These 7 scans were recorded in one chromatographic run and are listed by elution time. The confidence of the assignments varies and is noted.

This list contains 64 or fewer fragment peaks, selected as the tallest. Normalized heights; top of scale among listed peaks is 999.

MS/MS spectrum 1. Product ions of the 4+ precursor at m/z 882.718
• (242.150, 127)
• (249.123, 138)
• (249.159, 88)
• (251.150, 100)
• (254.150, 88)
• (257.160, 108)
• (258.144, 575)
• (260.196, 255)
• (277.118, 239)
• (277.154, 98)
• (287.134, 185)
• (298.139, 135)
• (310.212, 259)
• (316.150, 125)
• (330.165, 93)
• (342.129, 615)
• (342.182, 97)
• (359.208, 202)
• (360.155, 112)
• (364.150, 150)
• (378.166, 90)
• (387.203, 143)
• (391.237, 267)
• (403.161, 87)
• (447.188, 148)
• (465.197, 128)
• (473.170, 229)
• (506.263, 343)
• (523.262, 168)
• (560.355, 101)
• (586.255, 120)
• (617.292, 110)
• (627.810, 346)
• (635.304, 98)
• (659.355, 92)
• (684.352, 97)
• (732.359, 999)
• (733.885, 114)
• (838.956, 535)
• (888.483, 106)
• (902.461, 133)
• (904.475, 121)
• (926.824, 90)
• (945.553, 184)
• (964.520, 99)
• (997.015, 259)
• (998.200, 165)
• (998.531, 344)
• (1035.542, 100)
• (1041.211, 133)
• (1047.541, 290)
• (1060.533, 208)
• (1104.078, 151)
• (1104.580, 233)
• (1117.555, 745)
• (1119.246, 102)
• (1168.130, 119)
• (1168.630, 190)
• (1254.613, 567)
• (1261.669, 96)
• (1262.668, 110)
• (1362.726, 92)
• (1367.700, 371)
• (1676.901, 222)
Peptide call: GLSFETLDSIQKLTGQMPLVLHGGTGIPEDMIK picked at isotope +2
P(correct): 0.95
Elemental formula: C156H257N39O49S2; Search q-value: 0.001; Protein: Fructose-1,6-bisphosphate aldolase, class II (fba, C7G5D8); Protein's organism: Roseburia intestinalis
Peak assignments: int. IQ at 242.150, int. FE-CO at 249.123, int. LH at 251.150, int. QK at 257.160, b3 at 258.144, y2 at 260.196, int. FE at 277.118, int. TGQ at 287.134, int. LDS-H2O at 298.139, int. PLV at 310.212, int. LDS at 316.150, int. TLD at 330.165, int. PED at 342.129, int. MPL at 342.182, int. DMI at 360.155, int. SFE at 364.150, int. FET at 378.166, b4-H2O at 387.203, y3 at 391.237, int. SFET at 465.197, int. PEDM at 473.170, y4 at 506.263, int. PLVLH at 560.355, int. PEDMI at 586.255, b6-H2O at 617.292, y12^2+ at 627.810, b6 at 635.304, y13^2+ at 684.352, y6 at 732.359, y14^2+ at 733.885, y16^2+ at 838.956, y25^3+ at 888.483, y8 at 902.461, y17^2+ at 904.475, y26^3+ at 926.824, b28^3+ at 964.520, y19^2+ at 997.015, y28^3+ at 998.200, y28^3+ isotope at 998.531, y29^3+ at 1041.211, y20^2+ at 1047.541, y10 at 1060.533, y21^2+ at 1104.078, y21^2+ isotope at 1104.580, y11 at 1117.555, y31^3+ at 1119.246, y22^2+ at 1168.130, y22^2+ isotope at 1168.630, y12 at 1254.613, y13 at 1367.700, y16 at 1676.901

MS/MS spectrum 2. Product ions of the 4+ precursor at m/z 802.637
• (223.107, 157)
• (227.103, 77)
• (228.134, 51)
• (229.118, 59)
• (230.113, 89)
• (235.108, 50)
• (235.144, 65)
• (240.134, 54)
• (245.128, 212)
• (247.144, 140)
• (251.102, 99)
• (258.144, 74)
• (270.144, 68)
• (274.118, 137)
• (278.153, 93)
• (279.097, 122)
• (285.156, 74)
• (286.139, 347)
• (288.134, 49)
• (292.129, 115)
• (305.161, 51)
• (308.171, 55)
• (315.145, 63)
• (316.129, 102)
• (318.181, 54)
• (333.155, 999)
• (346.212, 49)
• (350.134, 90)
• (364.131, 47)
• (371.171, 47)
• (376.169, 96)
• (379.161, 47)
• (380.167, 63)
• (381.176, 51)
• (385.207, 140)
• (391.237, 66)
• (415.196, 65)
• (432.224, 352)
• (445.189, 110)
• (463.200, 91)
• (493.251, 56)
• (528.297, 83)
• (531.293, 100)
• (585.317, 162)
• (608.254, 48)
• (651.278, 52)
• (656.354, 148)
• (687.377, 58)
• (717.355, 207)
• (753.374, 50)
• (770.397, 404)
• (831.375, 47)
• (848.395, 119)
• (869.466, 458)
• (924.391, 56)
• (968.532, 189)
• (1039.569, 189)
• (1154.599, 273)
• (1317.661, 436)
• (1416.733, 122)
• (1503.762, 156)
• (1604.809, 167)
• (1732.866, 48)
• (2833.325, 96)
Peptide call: NAFVVADMPFMSYQTSVYDAVVNAGHLMK picked at isotope +2
P(correct): 0.98
Elemental formula: C144H217N35O42S3; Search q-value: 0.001; Protein: 3-methyl-2-oxobutanoate hydroxymethyltransferase (panB, C7GCJ1); Protein's organism: Roseburia intestinalis
Peak assignments: int. SY-CO at 223.107, int. QT at 230.113, int. PF at 245.128, int. FV at 247.144, int. SY at 251.102, y2 at 278.153, int. YD at 279.097, int. VNA at 285.156, int. VAD at 286.139, int. YQ at 292.129, a3 at 305.161, int. GHL at 308.171, b3-H2O at 315.145, b3-NH3 at 316.129, int. AFV at 318.181, b3 at 333.155, int. FVV at 346.212, int. YDA at 350.134, int. MPF at 376.169, int. SYQ at 379.161, int. NAGH at 380.167, int. VVAD at 385.207, y3 at 391.237, b4-NH3 at 415.196, b4 at 432.224, int. PFMS at 463.200, y4 at 528.297, b5 at 531.293, y5 at 585.317, y6 at 656.354, b7 at 717.355, y7-NH3 at 753.374, y7 at 770.397, b8-NH3 at 831.375, b8 at 848.395, y8 at 869.466, y9 at 968.532, y10 at 1039.569, y11 at 1154.599, y12 at 1317.661, y13 at 1416.733, y14 at 1503.762, y15 at 1604.809, y16 at 1732.866

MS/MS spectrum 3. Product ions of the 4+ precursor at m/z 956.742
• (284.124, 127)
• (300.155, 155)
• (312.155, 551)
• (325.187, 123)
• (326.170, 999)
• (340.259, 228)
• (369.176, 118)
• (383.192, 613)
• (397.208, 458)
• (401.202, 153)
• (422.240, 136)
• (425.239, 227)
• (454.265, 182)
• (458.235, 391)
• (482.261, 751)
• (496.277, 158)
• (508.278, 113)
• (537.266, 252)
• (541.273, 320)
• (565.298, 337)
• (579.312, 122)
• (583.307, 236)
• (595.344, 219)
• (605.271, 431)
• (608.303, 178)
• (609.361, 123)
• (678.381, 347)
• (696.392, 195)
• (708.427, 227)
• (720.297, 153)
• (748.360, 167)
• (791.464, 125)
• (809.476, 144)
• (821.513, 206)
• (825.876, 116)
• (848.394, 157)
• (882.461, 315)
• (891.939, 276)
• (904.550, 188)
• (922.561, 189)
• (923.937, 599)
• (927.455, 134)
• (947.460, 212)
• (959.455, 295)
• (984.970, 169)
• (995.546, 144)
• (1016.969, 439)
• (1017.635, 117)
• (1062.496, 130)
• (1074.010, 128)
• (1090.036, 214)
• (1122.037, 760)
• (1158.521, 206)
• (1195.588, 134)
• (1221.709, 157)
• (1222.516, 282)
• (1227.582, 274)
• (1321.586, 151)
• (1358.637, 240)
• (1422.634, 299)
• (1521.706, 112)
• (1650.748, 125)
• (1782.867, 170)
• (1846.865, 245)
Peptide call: LLLPVDAVTIADFPNPIDAPVEVTVC(cam)DVKDM(ox)PADR picked at isotope +2
P(correct): 0.98
Elemental formula: C169H273N41O55S2; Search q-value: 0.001; Protein: Phosphoglycerate kinase (pgk, C7GDN2); Protein's organism: Roseburia intestinalis
Peak assignments: int. DAP at 284.124, int. IAD at 300.155, int. PVD at 312.155, int. NPI at 325.187, int. PID at 326.170, b3 at 340.259, int. PVDA at 383.192, int. PIDA at 397.208, int. TIAD at 401.202, int. PNPI at 422.240, int. LPVD at 425.239, y4 at 458.235, int. PVDAV at 482.261, int. PNPID at 537.266, y5-CH4SO at 541.273, int. PVDAVT at 583.307, y5 at 605.271, int. PNPIDA at 608.303, y6 at 720.297, y20^3+ at 748.360, b8 at 821.513, y14^2+ at 825.876, y7 at 848.394, y16-CH4SO^2+ at 891.939, b9-H2O at 904.550, b9 at 922.561, y16^2+ at 923.937, y17-CH4SO^2+ at 927.455, y8 at 947.460, y17^2+ at 959.455, y18-CH4SO^2+ at 984.970, y18^2+ at 1016.969, b10-H2O at 1017.635, y9 at 1062.496, y20-CH4SO^2+ at 1090.036, y20^2+ at 1122.037, y10-CH4SO at 1158.521, y22-CH4SO^2+ at 1195.588, b12 at 1221.709, y10 at 1222.516, y22^2+ at 1227.582, y11 at 1321.586, y24^2+ at 1358.637, y12 at 1422.634, y13 at 1521.706, y14 at 1650.748, y16-CH4SO at 1782.867, y16 at 1846.865

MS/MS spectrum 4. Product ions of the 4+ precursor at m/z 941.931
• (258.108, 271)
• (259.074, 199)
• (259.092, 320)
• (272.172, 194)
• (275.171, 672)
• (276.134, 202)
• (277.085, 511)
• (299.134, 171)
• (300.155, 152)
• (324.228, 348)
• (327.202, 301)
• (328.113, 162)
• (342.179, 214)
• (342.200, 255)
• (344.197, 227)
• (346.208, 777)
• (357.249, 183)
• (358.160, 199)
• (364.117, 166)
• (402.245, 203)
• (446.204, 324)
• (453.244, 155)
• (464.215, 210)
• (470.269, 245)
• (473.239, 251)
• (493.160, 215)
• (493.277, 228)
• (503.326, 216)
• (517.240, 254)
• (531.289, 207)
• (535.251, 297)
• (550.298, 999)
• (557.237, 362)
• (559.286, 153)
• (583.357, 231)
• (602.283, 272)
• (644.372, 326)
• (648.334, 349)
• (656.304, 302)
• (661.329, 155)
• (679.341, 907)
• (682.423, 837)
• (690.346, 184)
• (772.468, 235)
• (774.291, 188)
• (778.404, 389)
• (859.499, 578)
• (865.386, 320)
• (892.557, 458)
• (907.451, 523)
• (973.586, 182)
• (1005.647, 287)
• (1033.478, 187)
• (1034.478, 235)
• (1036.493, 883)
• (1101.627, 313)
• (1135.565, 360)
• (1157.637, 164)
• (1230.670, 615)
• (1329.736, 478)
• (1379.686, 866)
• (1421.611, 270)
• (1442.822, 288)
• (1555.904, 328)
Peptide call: AASSFALGC(cam)PAMGAEVLEESEM(ox)EPFVEEVEGFAAGK picked at isotope +2
P(correct): 0.75
Other contenders: AASSFALGC(cam)PAM(ox)GAEVLEESEMEPFVEEVEGFAAGK picked at isotope +2 (0.10)
Too few site-determining ions to place the modification firmly.
Peak assignments, assuming the first: int. GAE at 258.108, int. EM(ox)-H2O at 259.074, int. EE at 259.092, y3 at 275.171, int. GFA at 276.134, int. EM(ox) at 277.085, b4-H2O at 299.134, int. AEV at 300.155, int. EVL at 342.200, int. PFV at 344.197, y4 at 346.208, int. VEE at 358.160, int. SEM(ox) at 364.117, b5-H2O at 446.204, b5 at 464.215, int. EPFV at 473.239, int. ESEM(ox) at 493.160, y5 at 493.277, b6-H2O at 517.240, b6 at 535.251, y6 at 550.298, int. PAMGAE at 557.237, int. PFVEE at 602.283, b7 at 648.334, y7-H2O at 661.329, y7 at 679.341, y13^2+ at 690.346, y8 at 778.404, b9 at 865.386, y9 at 907.451, b11 at 1033.478, b11 isotope at 1034.478, y10 at 1036.493, y11 at 1135.565, y13 at 1379.686, b15 at 1421.611

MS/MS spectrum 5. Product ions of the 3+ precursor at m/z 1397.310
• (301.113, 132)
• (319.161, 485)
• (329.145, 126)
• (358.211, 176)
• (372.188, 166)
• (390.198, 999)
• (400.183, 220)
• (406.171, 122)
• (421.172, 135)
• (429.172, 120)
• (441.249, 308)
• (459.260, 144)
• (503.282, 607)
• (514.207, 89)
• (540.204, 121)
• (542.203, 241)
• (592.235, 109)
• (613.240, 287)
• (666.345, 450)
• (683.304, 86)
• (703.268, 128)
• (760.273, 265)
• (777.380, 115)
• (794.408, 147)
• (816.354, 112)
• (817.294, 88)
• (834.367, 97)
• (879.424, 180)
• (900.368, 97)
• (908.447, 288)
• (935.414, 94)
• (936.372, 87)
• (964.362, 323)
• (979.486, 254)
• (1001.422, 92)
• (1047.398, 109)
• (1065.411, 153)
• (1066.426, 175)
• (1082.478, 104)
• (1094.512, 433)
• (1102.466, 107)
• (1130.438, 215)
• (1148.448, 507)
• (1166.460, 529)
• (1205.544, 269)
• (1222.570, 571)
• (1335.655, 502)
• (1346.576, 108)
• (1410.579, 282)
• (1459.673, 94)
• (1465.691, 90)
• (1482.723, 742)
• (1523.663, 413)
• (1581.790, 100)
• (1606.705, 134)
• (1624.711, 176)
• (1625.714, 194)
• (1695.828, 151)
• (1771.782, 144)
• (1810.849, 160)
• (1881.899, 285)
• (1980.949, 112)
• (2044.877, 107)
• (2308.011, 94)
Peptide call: DSMAHAM(ox)GFTTPFLTFTGDYVADNVFIQDANQYIADGK picked at isotope +2
P(correct): 0.99
Elemental formula: C187H271N45O61S2; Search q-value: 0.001; Protein: ABC transporter, solute-binding protein (RIL182_01586, C7G847); Protein's organism: Roseburia intestinalis
Peak assignments: int. ADN at 301.113, y3 at 319.161, int. DNV at 329.145, int. PFL at 358.211, y4-H2O at 372.188, y4 at 390.198, int. VADN at 400.183, int. NQY at 406.171, int. FTGD at 421.172, int. QDAN at 429.172, int. TPFL at 459.260, y5 at 503.282, a5 at 514.207, b5 at 542.203, b6 at 613.240, y6 at 666.345, b7 at 760.273, y7-NH3 at 777.380, y7 at 794.408, b8 at 817.294, b9-CH4SO at 900.368, y8 at 908.447, a9 at 936.372, b9 at 964.362, y9 at 979.486, b10-H2O at 1047.398, b10 at 1065.411, y10 at 1094.512, b11-CH4SO at 1102.466, b11-H2O at 1148.448, b11 at 1166.460, y11-NH3 at 1205.544, y11 at 1222.570, y12 at 1335.655, b13-CH4SO at 1346.576, b13 at 1410.579, b14-CH4SO at 1459.673, y13-NH3 at 1465.691, y13 at 1482.723, b14 at 1523.663, y14 at 1581.790, b15-H2O at 1606.705, b15 at 1624.711, b15 isotope at 1625.714, y15 at 1695.828, b16 at 1771.782, y16 at 1810.849, y17 at 1881.899, y18 at 1980.949, b19 at 2044.877

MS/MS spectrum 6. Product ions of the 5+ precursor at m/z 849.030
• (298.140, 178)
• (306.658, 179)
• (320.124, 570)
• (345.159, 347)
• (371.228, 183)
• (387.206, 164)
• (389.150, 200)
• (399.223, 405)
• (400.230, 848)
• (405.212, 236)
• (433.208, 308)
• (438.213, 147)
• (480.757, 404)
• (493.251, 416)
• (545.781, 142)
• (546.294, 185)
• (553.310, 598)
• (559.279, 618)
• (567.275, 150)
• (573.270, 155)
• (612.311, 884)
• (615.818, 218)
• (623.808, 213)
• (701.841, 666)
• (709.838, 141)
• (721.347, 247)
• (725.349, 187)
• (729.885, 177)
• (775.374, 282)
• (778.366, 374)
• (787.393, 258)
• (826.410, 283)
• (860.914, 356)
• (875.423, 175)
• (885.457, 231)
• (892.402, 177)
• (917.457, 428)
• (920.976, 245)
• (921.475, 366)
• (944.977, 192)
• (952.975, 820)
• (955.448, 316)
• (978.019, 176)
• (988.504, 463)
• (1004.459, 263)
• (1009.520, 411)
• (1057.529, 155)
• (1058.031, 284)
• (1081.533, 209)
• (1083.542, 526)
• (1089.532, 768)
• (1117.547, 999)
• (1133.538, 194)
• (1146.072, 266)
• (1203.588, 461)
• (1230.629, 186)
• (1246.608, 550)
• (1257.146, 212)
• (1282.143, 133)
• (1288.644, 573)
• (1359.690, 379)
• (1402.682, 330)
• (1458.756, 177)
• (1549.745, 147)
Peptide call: LGANHPMGPLELGDFIGLDIC(cam)LAIM(ox)DVLYKETGDSKYR picked at isotope +3
P(correct): 0.99
Elemental formula: C188H297N47O58S3; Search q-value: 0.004
Peak assignments: int. GDF at 320.124, int. C(cam)LA at 345.159, int. IC(cam)L at 387.206, int. DIC(cam) at 389.150, int. IGLD at 399.223, int. LGDF at 433.208, b9^2+ at 438.213, b5 at 493.251, y4 at 553.310, b11^2+ at 559.279, b12^2+ at 615.818, y10^2+ at 623.808, b14^2+ at 701.841, b7 at 721.347, y12^2+ at 729.885, b15^2+ at 775.374, b8 at 778.366, y13^2+ at 787.393, y7 at 826.410, y14^2+ at 860.914, b9 at 875.423, y15-CH4SO^2+ at 885.457, y15^2+ at 917.457, y16-CH4SO^2+ at 920.976, y16-CH4SO^2+ isotope at 921.475, y16^2+ at 952.975, y8 at 955.448, b10 at 988.504, y17^2+ at 1009.520, y18-CH4SO^2+ at 1057.529, y18-CH4SO^2+ isotope at 1058.031, y9 at 1083.542, y18^2+ at 1089.532, b11 at 1117.547, y19^2+ at 1146.072, y20^2+ at 1203.588, b12 at 1230.629, y10 at 1246.608, y22^2+ at 1288.644, y11 at 1359.690, b14 at 1402.682, y12 at 1458.756, b15 at 1549.745

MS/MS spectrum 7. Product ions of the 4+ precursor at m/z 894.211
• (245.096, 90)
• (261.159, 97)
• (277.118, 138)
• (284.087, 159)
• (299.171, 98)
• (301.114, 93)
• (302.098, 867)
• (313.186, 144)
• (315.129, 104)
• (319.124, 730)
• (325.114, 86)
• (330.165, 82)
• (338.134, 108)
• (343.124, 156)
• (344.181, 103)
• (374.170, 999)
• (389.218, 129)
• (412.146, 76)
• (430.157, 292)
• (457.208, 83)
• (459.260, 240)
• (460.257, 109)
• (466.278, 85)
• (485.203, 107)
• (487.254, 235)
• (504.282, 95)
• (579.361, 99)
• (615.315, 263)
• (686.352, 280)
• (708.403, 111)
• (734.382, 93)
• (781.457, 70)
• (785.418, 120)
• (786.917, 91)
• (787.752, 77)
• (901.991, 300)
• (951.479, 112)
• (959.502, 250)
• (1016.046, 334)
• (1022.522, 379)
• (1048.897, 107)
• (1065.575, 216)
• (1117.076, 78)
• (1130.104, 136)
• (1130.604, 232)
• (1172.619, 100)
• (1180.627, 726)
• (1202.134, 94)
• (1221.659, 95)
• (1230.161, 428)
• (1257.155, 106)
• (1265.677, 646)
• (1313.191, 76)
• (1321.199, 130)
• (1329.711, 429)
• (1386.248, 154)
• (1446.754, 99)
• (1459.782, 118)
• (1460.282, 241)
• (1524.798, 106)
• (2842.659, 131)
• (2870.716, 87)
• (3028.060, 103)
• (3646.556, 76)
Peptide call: N(deam)ADQPEFLQAVTEVLDSLRPVIDANEELYRK
P(correct): 0.75
Other contenders: NADQ(deam)PEFLQAVTEVLDSLRPVIDANEELYRK (0.20)
Too few site-determining ions to place the modification firmly.
Protein: Glutamate dehydrogenase (gdh, C7G5J4); Protein's organism: Roseburia intestinalis
Peak assignments, assuming the first: int. FL at 261.159, int. EF at 277.118, b3-H2O at 284.087, int. QAV at 299.171, int. DAN at 301.114, b3 at 302.098, int. LQA at 313.186, int. ADQ at 315.129, int. VTE at 330.165, int. PEF at 374.170, int. FLQ at 389.218, b4-H2O at 412.146, b4 at 430.157, int. FLQA at 460.257, y3 at 466.278, int. PEFL at 487.254, y4 at 579.361, int. PEFLQ at 615.315, int. PEFLQA at 686.352, y5 at 708.403, y15^2+ at 901.991, y16^2+ at 959.502, y17^2+ at 1016.046, y8 at 1022.522, y27^3+ at 1048.897, y18^2+ at 1065.575, y19^2+ at 1130.104, y19^2+ isotope at 1130.604, y20^2+ at 1180.627, y21^2+ at 1230.161, y22-NH3^2+ at 1257.155, y22^2+ at 1265.677, y23-NH3^2+ at 1321.199, y23^2+ at 1329.711, y24^2+ at 1386.248, y12 at 1446.754, y25^2+ at 1459.782, y25^2+ isotope at 1460.282

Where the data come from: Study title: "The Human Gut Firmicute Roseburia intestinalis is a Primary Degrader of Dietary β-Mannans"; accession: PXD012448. Sample source (organism): Roseburia intestinalis L1-82. The study asks how the gut Firmicute Roseburia intestinalis degrades dietary β-mannans. Cultures grown on YCFA with glucose or acetylated galactoglucomannan (AcGGM) as sole carbon source were compared by label-free proteomics of gel-fractionated proteins. Experimental condition: strain: L1-82; genome: PRJNA30005; medium: YCFA with 0.5% glucose; time: mid-exponential phase. The protease used was trypsin. Run on Q Exactive, fragmented with HCD.